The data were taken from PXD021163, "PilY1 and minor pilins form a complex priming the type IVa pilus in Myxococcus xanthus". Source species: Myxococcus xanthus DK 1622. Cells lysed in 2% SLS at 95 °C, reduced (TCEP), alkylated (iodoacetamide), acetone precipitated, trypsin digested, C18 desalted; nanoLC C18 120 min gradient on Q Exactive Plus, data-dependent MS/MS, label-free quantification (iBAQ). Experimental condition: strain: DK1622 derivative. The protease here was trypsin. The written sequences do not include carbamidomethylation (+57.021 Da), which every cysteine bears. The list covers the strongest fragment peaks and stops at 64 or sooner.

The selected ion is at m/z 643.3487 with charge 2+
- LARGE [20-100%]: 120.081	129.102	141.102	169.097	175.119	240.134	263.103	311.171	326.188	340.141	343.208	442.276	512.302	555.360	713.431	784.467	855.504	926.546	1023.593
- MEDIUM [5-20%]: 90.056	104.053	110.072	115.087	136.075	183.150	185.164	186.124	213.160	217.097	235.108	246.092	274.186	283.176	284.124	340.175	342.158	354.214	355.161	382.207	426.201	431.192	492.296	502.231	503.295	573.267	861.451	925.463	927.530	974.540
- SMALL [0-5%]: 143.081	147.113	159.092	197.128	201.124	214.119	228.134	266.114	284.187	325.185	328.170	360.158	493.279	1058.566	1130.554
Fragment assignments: 175.119 -> y1 +R | 343.208 -> y3 +PA | 442.276 -> y4 +V | 555.360 -> y5 +L | 713.431 -> y7 +AS | 784.467 -> y8 +A | 855.504 -> y9 +A | 926.546 -> y10 +A | 1023.593 -> y11 +P | 512.302 -> y11++ | 263.103 -> b2 +FD | 360.158 -> b3 +P | 431.192 -> b4 +A | 502.231 -> b5 +A | 573.267 -> b6 +A | 503.295 -> y11-H2O++ | 235.108 -> a2 | 115.087 -> internal AA-CO | 141.102 -> internal PA-CO | 143.081 -> internal AA | 169.097 -> internal PA | 185.164 -> internal LV-CO | 197.128 -> internal VP | 201.124 -> internal SL | 213.160 -> internal LV | 214.119 -> internal AAA | 240.134 -> internal PAA | 284.124 -> internal DPA | 311.171 -> internal PAAA | 355.161 -> internal DPAA | 382.207 -> internal PAAAA | 120.081 -> imm. F
Interpretation: FDPAAAASLVPAR
Conf.: confident, 99%
Modifications: none
Monoisotopic mass: 1284.6826 Da
Protein match: TonB-dependent receptor (MXAN_7331, Q1CVX9)
Organism: Myxococcus xanthus
Order not fixed by the main ion series: F1-D2, A7-S8, P11-A12